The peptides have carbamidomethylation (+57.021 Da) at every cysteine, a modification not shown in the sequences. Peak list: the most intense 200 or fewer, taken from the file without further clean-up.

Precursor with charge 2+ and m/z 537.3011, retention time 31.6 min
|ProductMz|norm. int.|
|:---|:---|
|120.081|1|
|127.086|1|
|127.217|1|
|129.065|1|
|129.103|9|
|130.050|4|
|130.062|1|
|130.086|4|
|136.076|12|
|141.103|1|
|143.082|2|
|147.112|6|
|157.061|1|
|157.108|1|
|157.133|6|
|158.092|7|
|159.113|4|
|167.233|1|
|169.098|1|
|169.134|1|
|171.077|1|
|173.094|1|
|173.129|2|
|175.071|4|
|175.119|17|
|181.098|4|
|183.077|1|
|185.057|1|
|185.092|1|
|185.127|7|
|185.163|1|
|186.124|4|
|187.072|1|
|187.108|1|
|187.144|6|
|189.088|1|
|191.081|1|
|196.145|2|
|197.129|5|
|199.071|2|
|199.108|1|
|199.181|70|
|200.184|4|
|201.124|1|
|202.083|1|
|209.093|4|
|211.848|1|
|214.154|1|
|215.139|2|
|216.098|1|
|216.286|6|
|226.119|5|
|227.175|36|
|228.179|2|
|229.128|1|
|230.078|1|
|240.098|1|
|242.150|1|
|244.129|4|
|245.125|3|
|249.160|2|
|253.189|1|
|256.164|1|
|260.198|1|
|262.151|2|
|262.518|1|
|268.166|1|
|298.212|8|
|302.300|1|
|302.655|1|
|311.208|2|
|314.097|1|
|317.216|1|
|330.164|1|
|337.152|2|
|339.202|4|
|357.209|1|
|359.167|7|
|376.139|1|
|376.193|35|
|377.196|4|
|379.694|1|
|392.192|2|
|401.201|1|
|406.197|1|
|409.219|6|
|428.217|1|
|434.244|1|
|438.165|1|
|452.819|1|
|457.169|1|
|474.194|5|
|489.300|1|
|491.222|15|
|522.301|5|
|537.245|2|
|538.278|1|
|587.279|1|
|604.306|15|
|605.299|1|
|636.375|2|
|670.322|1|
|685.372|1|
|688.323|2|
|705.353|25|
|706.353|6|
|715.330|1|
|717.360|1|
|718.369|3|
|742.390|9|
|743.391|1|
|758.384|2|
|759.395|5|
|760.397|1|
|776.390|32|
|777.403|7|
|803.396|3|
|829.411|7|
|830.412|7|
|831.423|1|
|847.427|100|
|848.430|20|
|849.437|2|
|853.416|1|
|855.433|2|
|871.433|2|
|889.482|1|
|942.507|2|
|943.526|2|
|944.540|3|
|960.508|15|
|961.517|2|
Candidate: ILAATIDNSR, confident
Modifications: none | Molecular formula: C45H80N14O16 | Precursor mass error: -0.0 ppm | Explained intensity: 73% | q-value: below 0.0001 | Source protein: Keratin, type I cytoskeletal 15 (Krt15, Q61414) | Organism: Mus musculus | Residues whose order the peaks leave open: none
Peak labels: 175.12 is y1 | 262.15 is y2 | 376.19 is y3 | 491.22 is y4 | 604.31 is y5 | 302.66 is y5++ | 705.35 is y6 | 776.39 is y7 | 847.43 is y8 | 960.51 is y9 | 227.18 is b2 | 298.21 is b3 | 157.11 is y1-H2O | 158.09 is y1-NH3 | 245.13 is y2-NH3 | 359.17 is y3-NH3 | 474.19 is y4-NH3 | 587.28 is y5-NH3 | 688.32 is y6-NH3 | 758.38 is y7-H2O | 379.69 is y7-H2O++ | 829.41 is y8-H2O | 942.51 is y9-H2O | 199.18 is a2 | 143.08 is internal AA | 157.13 is internal LA-CO | 173.09 is internal AT | 185.13 is internal LA | 187.14 is internal TI-CO | 197.13 is internal TI-H2O | 202.08 is internal NS | 215.14 is internal TI | 226.12 is internal AAT-H2O | 230.08 is internal DN | 244.13 is internal AAT | 256.16 is internal LAA | 330.16 is internal TID | 401.20 is internal ATID | 200.18 is a2 13C | 228.18 is b2 13C | 377.20 is y3 13C | 706.35 is y6 13C | 830.41 is y8-H2O 13C | 848.43 is y8 13C | 849.44 is y8 13C2 | 961.52 is y9 13C

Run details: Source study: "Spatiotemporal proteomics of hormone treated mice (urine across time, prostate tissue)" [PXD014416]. Species sampled: Mus musculus. Protease: trypsin. These are HCD spectra acquired on Q Exactive.